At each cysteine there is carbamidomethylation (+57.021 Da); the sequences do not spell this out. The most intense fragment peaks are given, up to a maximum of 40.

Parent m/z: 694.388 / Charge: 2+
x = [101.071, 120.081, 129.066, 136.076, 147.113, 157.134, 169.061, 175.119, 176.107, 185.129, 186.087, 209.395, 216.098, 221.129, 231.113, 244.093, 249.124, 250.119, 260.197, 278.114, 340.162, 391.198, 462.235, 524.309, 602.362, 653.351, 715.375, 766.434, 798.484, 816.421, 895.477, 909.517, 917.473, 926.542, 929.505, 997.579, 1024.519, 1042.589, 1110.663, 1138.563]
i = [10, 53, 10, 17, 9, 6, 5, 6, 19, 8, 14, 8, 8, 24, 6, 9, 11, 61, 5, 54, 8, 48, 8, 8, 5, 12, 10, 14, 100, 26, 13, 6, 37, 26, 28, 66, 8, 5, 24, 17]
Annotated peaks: 101.071 (imm(Q)), 136.076 (imm(Y)), 157.134 (internal IA-CO), 175.119 (y1), 185.129 (internal IA), 250.119 (a2), 278.114 (b2), 391.198 (b3), 462.235 (b4), 602.362 (y5), 798.484 (y7), 909.517 (y8-NH3), 926.542 (y8), 997.579 (y9), 1110.663 (y10)
Proposed sequence: NYIAQPVLNLSR
Match confidence: 99%
Formula: C62H102N18O18
Explained intensity: 55%
Bond coverage: 6 of 11
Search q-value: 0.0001
Observed mass: 1386.761 Da
Likely also present: FTNEEIETYLK [z=2] - 147.113 (y1), 249.124 (b2), 260.197 (y2), 524.309 (y4), 653.351 (y5), 766.434 (y6), 895.477 (y7), 1024.519 (y8), 1138.563 (y9)

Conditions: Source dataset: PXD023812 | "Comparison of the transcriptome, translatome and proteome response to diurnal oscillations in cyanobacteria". The biological source of the sample is Synechocystis sp. PCC 6803 substr. GT-I. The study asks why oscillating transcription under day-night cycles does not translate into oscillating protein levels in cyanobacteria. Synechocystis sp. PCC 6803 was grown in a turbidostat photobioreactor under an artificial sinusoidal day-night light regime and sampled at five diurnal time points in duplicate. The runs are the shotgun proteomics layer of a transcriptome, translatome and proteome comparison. Recorded for this sample: strain: PCC 6803 substrain GT-I; material: cells; medium: BG-11; setting: turbidostat photobioreactor, artificial day-night light regime, 7% CO2. Enzymatic digestion was performed using trypsin. Mass spectrometer Q Exactive HF, fragmentation HCD.